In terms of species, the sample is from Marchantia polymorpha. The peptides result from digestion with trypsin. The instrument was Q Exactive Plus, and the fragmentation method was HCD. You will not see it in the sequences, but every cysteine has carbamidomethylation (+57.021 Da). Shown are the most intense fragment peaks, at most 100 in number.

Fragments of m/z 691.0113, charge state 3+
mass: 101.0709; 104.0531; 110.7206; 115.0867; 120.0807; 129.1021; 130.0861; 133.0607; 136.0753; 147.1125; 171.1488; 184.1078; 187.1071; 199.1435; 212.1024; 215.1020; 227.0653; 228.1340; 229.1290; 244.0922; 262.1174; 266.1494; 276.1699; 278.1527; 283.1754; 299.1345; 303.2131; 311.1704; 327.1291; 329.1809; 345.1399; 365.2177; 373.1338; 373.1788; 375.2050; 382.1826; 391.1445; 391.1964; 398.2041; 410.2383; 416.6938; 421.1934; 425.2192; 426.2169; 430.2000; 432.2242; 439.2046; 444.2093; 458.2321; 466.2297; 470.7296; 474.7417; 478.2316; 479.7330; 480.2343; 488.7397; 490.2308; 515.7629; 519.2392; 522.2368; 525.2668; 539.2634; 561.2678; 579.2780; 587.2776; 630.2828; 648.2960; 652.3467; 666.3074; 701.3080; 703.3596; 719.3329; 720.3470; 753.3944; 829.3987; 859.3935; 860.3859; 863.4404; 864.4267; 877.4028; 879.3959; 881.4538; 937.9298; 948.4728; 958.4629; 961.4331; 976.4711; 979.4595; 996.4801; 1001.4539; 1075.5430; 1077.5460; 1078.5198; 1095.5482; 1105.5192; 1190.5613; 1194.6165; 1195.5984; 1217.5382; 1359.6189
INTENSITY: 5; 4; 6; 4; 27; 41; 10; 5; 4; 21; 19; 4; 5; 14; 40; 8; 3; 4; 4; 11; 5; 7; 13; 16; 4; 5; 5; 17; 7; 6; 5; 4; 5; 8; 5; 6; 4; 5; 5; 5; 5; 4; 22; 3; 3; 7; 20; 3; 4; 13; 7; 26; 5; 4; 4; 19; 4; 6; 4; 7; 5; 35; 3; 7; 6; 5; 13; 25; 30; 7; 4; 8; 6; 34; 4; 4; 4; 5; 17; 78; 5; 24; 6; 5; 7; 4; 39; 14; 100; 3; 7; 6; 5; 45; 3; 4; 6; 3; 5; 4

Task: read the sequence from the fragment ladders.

Precursor record: m/z 691.0113 | charge 3+ | neutral mass 2070.012 Da.

Series: y; read from: C-terminus; start: water plus a proton (19.018):
y1 147.1125: +128.0947 = K
y2 278.1527: +131.0402 = M
y3 425.2192: +147.0665 = F
y4 539.2634: +114.0442 = N
y5 652.3467: +113.0833 = L/I
y6 753.3944: +101.0477 = T
y7 881.4538: +128.0594 = Q
y8 996.4801: +115.0263 = D
y9 1095.5482: +99.0681 = V
y10 1194.6165: +99.0683 = V
Final y -> MH+: 876.40 = an unassigned stretch

b ions read from the N-terminal end; the starting point is a proton (1.007):
b2 276.1699: +275.1626 = tentatively F + K, order unknown
b3 391.1964: +115.0265 = D
b4 478.2316: +87.0352 = S
b5 579.2780: +101.0464 = T
b6 666.3074: +87.0294 = S
b8 877.4028: +211.0954 = tentatively N + P, order unknown
b9 976.4711: +99.0683 = V
b10 1075.5430: +99.0719 = V
b11 1190.5613: +115.0183 = D

Sequence with mass gaps: (275.1626 Da)DSTS(211.0954 Da)VVDQTLNFMK. L stands for leucine or isoleucine, which have the same mass.

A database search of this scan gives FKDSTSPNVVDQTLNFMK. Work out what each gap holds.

FK accounts for the 275.1626 gap (calc. 275.163).
PN accounts for the 211.0954 gap (calc. 211.096).
Total: 2070.009 Da calculated, 2070.012 Da from the precursor.

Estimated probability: 99%
Peak identities: 101.07 -> imm(Q) | 104.05 -> imm(M) | 120.08 -> imm(F) | 129.10 -> y1-H2O | 130.09 -> y1-NH3 | 147.11 -> y1 | 171.15 -> int(VV-CO) | 184.11 -> int(PN-CO) | 187.11 -> int(VD-CO) | 199.14 -> int(VV) | 212.10 -> int(PN) | 215.10 -> int(VD) | 228.13 -> int(LN) | 244.09 -> int(DQ) | 262.12 -> int(NF) | 276.17 -> b2 | 278.15 -> y2 | 299.13 -> int(SPN) | 311.17 -> int(PNV) | 327.13 -> int(DQT-H2O) | 329.18 -> int(TLN) | 345.14 -> int(DQT) | 373.18 -> b7-H2O++ | 375.21 -> int(LNF) | 382.18 -> b7++ | 391.14 -> int(DSTS) | 391.20 -> b3 | 398.20 -> int(SPNV) | 410.24 -> int(PNVV) | 425.22 -> y3 | 430.20 -> b8-H2O++ | 432.22 -> y7-H2O++ | 439.20 -> b8++ | 444.21 -> int(VDQT) | 478.23 -> b4 | 479.73 -> b9-H2O++ | 480.23 -> b9-H2O++ 13C | 488.74 -> b9++ | 490.23 -> y8-NH3++ | 522.24 -> y4-NH3 | 525.27 -> int(PNVVD) | 539.26 -> y4 | 561.27 -> b5-H2O | 579.28 -> b5 | 587.28 -> b11-NH3++ | 648.30 -> b6-H2O | 652.35 -> y5 | 666.31 -> b6 | 703.36 -> y12++ | 753.39 -> y6 | 859.39 -> b8-H2O | 863.44 -> y7-H2O | 864.43 -> y7-NH3 | 877.40 -> b8 | 881.45 -> y7 | 948.47 -> a9 | 958.46 -> b9-H2O | 976.47 -> b9 | 979.46 -> y8-NH3 | 996.48 -> y8 | 1075.54 -> b10 | 1077.55 -> y9-H2O | 1078.52 -> y9-NH3 | 1095.55 -> y9 | 1190.56 -> b11 | 1194.62 -> y10